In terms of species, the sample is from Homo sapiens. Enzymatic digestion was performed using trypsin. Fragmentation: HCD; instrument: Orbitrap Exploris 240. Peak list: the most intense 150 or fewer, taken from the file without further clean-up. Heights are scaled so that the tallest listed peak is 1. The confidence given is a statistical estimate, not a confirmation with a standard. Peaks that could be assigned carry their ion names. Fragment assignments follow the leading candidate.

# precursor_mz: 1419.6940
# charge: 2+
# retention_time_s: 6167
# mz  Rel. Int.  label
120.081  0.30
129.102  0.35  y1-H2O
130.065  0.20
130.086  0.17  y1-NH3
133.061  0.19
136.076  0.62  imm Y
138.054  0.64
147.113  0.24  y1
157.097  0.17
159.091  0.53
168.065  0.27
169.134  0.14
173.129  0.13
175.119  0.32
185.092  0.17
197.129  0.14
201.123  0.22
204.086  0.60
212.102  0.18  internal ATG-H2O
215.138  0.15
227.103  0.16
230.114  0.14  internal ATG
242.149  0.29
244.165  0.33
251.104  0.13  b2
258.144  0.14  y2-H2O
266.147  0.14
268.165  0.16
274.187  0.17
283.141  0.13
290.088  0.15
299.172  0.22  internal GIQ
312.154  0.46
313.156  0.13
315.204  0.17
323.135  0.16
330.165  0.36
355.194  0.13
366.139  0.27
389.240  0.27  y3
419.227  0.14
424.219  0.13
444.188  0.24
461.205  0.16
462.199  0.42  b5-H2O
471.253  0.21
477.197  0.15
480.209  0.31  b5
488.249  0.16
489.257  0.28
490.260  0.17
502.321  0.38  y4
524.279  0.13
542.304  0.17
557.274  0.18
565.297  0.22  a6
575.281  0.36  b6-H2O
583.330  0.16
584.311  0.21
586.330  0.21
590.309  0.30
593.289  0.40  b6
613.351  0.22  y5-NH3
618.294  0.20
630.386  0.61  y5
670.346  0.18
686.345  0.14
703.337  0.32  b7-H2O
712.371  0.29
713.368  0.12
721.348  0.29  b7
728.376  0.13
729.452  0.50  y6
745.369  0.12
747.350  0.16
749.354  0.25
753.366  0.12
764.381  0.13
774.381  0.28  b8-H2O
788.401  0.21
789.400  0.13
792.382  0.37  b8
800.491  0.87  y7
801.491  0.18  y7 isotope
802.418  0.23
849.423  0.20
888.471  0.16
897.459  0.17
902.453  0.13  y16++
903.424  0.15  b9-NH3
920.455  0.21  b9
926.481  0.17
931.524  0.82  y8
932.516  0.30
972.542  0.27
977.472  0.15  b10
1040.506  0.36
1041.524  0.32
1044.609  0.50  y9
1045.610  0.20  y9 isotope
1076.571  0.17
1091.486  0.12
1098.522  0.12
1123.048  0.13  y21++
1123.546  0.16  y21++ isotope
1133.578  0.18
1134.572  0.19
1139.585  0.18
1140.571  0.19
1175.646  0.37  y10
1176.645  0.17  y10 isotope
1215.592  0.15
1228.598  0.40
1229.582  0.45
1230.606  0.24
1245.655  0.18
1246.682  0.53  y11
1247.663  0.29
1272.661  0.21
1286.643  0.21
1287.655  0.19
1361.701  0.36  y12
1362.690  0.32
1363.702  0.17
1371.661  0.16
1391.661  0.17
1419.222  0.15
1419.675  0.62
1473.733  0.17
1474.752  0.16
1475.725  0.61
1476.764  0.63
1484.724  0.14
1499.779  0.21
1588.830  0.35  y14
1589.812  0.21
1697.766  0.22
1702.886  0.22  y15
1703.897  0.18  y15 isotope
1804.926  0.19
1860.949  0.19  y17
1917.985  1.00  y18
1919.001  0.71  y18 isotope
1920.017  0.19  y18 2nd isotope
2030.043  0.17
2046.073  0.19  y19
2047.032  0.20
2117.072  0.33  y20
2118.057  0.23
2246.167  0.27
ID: SYATGIQAQGGTNINDAMLMAVQLLEK selected as M+1
P(correct): 70%
Competing matches: SYATGIQAQ(deam)GGTNINDAMLMAVQLLEK, 15%
Protein's organism: Bos taurus | Neutral mass: 2837.373 Da (M+1 peak)